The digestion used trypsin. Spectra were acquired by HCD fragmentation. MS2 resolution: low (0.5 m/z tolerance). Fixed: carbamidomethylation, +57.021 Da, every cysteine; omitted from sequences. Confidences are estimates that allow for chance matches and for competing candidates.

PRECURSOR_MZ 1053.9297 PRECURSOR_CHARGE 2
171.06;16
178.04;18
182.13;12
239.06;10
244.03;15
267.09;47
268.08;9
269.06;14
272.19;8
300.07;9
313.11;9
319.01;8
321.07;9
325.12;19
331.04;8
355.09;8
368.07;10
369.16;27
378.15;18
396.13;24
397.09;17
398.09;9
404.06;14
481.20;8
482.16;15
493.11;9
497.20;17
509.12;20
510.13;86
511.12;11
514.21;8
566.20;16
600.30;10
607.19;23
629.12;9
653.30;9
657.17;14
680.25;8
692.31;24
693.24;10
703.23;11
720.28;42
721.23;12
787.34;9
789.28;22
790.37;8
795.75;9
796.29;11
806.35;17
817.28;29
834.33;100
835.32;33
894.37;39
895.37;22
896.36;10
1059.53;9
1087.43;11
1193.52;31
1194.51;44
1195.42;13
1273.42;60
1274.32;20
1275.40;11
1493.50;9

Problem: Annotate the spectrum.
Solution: y1 182.13, y2 269.06, y11 1273.42, b2 267.09, b3 396.13, b4 510.13, b5 607.19, b6 720.28, b7 834.33, b10 1087.43, b3-H2O 378.15, b4-NH3 493.11, b6-NH3 703.23, b7-NH3 817.28, a2 239.06, a3 368.07, a4 482.16, a6 692.31, a7 806.35, b4 isotope 511.12, b6 isotope 721.23, b7 isotope 835.32, y11 isotope 1274.32

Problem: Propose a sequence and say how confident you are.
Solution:
#1 HEENPINPGVDQCCTSSY: almost certain

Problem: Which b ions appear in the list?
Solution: b2, b3, b4, b5, b6, b7 and b10.